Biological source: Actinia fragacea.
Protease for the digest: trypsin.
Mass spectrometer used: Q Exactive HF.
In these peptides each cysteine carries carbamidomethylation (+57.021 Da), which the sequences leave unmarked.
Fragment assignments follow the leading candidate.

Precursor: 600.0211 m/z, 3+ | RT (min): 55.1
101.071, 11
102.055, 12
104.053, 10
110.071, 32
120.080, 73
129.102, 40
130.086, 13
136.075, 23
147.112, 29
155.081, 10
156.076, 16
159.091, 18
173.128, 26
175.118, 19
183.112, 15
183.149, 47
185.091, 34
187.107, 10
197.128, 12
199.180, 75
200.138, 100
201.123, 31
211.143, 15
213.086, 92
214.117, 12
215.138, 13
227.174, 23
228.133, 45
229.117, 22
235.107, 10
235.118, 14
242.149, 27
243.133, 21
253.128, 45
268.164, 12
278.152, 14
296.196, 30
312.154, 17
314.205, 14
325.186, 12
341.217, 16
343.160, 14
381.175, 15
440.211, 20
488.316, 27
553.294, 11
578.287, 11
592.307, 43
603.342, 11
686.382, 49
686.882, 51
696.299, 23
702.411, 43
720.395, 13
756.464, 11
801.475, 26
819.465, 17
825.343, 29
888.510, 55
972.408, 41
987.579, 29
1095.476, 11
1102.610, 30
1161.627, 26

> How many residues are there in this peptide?
The peptide is 16 residues long.

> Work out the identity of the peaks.
147.112 → y1+
592.307 → y5+
720.395 → y6+
819.465 → y7+
1161.627 → y10+
686.382 → y12++
227.174 → b2+
314.205 → b3+
129.102 → y1-H2O+
130.086 → y1-NH3+
296.196 → b3-H2O+
199.180 → a2+
325.186 → PIN internal
343.160 → IND internal
440.211 → PIND internal
553.294 → PINDI internal
101.071 → Imm-Q
136.075 → Imm-Y
686.882 → y12++ iso1

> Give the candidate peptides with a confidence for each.
- LISIPINDIVKPGYQK (0.99)

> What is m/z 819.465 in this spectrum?
The peak at m/z 819.465 is assigned to y7+, which represents the last 7 residues (VKPGYQK), charge 1+.

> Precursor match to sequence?
From the calculated m/z, 600.0206, an error of +0.8 ppm follows.

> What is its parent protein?
DnaJ homolog subfamily B member 13 (LOC116304531, A0A6P8IVH7, Actinia tenebrosa), residues 250 to 265.